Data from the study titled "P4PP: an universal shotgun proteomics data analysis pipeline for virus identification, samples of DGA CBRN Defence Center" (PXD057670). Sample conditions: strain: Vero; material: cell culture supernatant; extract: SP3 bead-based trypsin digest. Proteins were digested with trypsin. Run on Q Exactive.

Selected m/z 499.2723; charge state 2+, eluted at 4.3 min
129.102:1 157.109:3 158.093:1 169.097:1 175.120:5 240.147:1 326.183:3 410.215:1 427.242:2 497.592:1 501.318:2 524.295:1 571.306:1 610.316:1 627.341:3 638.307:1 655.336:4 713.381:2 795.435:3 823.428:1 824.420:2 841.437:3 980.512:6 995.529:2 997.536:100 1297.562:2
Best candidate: RQAAPMPAR
Confidence: near certain
Other candidates: none
Mods: none
Formula: C41H72N16O11S
Error: +1.3 ppm
Cleavages seen: 6 of 8
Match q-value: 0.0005
Ion assignments:
129.102 1 ?
157.109 3 y1-H2O
158.093 1 y1-NH3
169.097 1 ?
175.120 5 y1
240.147 1 ?
326.183 3 y3-NH3
410.215 1 b4-NH3
427.242 2 b4
497.592 1 ?
501.318 2 ?
524.295 1 b5
571.306 1 y5
610.316 1 ?
627.341 3 a6
638.307 1 b6-NH3
655.336 4 b6
713.381 2 y7
795.435 3 a8
823.428 1 b8
824.420 2 ?
841.437 3 y8
980.512 6 ?
995.529 2 ?
997.536 100 precursor
1297.562 2 ?